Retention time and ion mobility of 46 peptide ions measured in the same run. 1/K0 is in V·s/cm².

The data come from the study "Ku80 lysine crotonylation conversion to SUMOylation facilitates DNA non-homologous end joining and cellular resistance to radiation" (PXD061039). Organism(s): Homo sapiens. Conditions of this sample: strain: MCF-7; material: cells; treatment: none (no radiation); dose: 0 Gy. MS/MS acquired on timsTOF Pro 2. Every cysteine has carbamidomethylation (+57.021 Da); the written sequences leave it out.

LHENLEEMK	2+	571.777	5.8	0.914
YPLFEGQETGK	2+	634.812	25.1	0.961
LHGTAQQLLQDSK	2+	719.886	13.0	1.009
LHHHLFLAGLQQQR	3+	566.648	15.1	0.830
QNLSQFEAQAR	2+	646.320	17.2	0.950
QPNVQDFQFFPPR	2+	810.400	57.1	1.056
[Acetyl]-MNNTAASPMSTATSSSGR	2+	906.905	27.6	1.090
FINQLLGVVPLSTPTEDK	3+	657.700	75.8	0.983
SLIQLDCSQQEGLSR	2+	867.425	37.5	1.086
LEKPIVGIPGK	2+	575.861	21.4	0.932
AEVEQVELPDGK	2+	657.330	24.9	0.960
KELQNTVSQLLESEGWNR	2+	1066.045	56.2	1.209
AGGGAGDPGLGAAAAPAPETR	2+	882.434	19.9	1.103
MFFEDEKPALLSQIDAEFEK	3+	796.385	76.5	0.926
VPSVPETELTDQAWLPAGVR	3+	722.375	67.4	0.959
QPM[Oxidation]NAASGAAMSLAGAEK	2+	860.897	23.5	1.090
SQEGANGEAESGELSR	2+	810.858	7.0	1.016
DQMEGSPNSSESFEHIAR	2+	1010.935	22.5	1.144
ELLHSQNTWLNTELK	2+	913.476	42.8	1.188
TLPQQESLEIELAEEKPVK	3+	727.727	43.6	1.002
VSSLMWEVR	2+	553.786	39.1	0.875
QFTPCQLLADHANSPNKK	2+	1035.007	25.9	1.215
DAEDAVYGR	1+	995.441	9.6	1.153
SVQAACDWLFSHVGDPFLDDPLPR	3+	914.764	82.0	0.988
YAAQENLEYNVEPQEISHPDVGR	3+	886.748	39.0	0.994
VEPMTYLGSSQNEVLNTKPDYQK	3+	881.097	42.9	0.971
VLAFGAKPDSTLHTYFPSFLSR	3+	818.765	66.3	1.036
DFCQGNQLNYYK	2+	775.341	27.8	1.029
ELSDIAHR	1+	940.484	7.0	1.170
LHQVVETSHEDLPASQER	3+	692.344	10.7	0.905
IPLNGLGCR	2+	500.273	22.2	0.846
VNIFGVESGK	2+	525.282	32.4	0.858
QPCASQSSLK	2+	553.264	2.2	0.878
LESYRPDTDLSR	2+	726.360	14.9	1.016
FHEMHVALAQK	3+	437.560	10.6	0.816
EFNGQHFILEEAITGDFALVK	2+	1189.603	79.2	1.333
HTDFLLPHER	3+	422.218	14.2	0.767
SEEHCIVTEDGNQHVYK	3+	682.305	8.5	0.924
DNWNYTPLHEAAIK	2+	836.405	37.2	1.081
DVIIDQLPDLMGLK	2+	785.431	82.1	1.070
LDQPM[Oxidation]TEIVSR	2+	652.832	17.6	0.969
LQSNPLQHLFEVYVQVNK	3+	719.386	76.5	0.960
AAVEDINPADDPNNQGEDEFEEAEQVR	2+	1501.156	45.7	1.348
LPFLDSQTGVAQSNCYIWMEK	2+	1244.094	73.5	1.341
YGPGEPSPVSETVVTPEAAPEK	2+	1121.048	37.3	1.249
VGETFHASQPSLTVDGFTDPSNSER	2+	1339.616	44.3	1.314